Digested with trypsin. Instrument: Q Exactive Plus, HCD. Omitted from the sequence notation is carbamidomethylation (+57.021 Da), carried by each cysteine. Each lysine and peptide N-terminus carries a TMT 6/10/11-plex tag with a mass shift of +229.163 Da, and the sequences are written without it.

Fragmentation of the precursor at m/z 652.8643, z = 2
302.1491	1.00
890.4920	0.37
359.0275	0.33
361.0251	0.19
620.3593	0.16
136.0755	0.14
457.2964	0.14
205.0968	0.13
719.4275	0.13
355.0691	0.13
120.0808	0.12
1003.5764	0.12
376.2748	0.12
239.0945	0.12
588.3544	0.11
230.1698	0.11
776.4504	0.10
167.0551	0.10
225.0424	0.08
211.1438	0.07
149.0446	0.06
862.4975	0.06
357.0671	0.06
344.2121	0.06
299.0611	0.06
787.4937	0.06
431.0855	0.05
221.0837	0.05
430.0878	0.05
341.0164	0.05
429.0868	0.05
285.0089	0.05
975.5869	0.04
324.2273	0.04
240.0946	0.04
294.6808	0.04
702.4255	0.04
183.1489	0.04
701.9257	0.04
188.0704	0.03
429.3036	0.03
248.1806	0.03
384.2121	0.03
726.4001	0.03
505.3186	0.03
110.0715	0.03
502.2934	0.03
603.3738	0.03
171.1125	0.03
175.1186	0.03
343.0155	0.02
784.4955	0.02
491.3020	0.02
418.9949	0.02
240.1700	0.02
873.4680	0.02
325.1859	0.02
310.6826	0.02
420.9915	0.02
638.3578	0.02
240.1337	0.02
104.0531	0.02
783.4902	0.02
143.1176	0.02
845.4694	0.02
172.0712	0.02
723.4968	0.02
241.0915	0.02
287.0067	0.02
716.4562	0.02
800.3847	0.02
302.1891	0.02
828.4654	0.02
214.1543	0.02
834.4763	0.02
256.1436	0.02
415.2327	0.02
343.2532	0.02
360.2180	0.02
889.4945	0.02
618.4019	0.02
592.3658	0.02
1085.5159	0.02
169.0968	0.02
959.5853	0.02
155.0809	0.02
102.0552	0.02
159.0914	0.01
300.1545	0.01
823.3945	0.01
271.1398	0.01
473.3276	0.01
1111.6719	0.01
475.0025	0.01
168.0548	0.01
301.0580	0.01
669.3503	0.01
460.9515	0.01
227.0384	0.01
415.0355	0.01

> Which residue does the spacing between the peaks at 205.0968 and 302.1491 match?
Peak-to-peak difference 97.0523; matches proline (P), residue mass 97.0528.

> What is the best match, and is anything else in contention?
{"NIYVGNLPW": "99%"}

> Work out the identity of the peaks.
y1 = 205.0968, y2 = 302.1491, y3 = 415.2327, b1 = 344.2121, b2 = 457.2964, b3 = 620.3593, b4 = 719.4275, b5 = 776.4504, b6 = 890.4920, b7 = 1003.5764, b6-17 = 873.4680, a2 = 429.3036, a3 = 592.3658, a6 = 862.4975, a7 = 975.5869, internal GN = 172.0712, internal LP-28 = 183.1489, internal LP = 211.1438, internal VGN = 271.1398, internal NLP = 325.1859, Imm-Y = 136.0755, Imm-W = 159.0914, tag ion = 230.1698

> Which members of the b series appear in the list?
b1, b2, b3, b4, b5, b6 and b7.

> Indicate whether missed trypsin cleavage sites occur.
No missed sites.

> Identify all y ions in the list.
y1, y2 and y3.

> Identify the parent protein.
RNA-binding protein (DQK91_14255, A0A6P1ZE90), residues 4 to 12 (shared; other genes: 1).